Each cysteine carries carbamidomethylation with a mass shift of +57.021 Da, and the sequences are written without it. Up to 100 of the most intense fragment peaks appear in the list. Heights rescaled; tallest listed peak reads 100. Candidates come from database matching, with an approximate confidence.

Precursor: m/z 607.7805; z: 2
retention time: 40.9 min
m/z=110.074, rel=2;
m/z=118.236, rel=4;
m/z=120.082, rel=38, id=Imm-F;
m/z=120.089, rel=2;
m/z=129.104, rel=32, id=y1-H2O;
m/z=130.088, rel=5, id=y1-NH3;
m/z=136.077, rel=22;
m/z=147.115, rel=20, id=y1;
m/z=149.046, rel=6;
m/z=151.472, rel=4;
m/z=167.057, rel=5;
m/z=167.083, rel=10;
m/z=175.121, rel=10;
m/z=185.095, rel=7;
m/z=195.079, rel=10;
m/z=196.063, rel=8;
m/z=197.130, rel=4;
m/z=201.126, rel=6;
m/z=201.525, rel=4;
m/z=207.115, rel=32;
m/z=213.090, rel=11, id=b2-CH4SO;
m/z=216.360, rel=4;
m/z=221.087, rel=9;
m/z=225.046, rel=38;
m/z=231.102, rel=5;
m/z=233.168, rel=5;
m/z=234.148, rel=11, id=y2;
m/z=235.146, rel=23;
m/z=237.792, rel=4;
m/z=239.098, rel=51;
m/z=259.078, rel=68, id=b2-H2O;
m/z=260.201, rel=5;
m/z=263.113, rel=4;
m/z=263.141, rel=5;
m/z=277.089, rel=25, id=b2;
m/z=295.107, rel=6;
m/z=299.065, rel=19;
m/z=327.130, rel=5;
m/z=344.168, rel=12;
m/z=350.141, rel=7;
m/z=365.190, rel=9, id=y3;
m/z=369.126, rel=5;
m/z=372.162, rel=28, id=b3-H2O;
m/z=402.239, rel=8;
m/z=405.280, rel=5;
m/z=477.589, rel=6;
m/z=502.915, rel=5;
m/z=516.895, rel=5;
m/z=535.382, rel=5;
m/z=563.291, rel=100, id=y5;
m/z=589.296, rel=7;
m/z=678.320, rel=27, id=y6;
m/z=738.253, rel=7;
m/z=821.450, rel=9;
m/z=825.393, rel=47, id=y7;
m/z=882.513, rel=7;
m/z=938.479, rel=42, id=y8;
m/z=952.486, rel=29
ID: EM[Oxidation]IFDPTMSK
How sure: confident
Mods: oxidation on M2 | Elemental formula: C52H83N11O18S2 | Theoretical neutral mass: 1213.5359 Da | Precursor error: +8.7 ppm | From protein: Eukaryotic translation initiation factor 2 subunit 2 (EIF2S2, P20042) | Taxon: Homo sapiens | Order not fixed by the main ion series: E1-M2, P6-T7

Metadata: Origin (species): Homo sapiens. Peptide fragmentation: HCD.